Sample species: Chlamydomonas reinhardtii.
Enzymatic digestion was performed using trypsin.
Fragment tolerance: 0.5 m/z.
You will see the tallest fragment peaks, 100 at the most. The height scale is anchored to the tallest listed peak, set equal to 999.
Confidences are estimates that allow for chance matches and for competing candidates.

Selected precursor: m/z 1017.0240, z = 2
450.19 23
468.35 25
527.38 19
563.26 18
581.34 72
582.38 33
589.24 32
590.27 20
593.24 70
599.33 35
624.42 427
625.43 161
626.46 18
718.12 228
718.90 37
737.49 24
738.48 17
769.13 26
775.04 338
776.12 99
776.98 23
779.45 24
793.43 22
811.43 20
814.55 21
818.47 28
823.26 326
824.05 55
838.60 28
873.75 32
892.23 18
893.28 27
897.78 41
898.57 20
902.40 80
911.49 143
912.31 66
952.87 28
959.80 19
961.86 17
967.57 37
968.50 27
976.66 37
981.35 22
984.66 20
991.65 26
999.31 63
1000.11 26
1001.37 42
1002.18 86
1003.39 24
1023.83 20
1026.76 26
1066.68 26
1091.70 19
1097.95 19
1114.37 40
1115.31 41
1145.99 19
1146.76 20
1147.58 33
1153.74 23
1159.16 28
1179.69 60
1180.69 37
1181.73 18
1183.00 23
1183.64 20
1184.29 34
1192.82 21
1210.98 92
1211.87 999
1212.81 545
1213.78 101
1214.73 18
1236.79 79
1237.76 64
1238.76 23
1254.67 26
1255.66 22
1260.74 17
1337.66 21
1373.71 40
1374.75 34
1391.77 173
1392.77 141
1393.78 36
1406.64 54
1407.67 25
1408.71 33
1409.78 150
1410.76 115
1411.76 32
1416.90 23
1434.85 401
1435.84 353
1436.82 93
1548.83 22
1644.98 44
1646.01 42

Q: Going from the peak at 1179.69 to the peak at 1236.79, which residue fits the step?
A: Gap: 57.10 | Match: glycine (G) | Residue mass: 57.02

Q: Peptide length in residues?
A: Number of residues: 20.

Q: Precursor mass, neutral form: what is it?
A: Computed: 2032.033 Da. Method: (m/z − 1.00728) × 2.

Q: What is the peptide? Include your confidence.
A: ETGTPLPTGPDETLPPLAAR
Posterior probability: 0.99

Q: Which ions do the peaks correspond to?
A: b5-H2O at 468.35, y5 at 527.38, b6-H2O at 581.34, b6-H2O iso1 at 582.38, b6 at 599.33, y6 at 624.42, y6 iso1 at 625.43, y14++ at 718.12, y7 at 737.49, b8-H2O at 779.45, y16++ at 823.26, y8 at 838.60, y9 at 967.57, y9 iso1 at 968.50, b11 at 1066.68, y11 at 1179.69, y11 iso1 at 1180.69, y12 at 1236.79, y12 iso1 at 1237.76, y13 at 1337.66, b14-H2O at 1391.77, b14-H2O iso1 at 1392.77, b14 at 1409.78, b14 iso1 at 1410.76, y14-H2O at 1416.90, y14 at 1434.85, y14 iso1 at 1435.84, y16 at 1644.98, y16 iso1 at 1646.01

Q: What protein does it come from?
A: Methenyltetrahydrofolate synthase domain-containing protein (CHLRE_13g587450v5, A0A2K3D0U3), residues 310 to 329.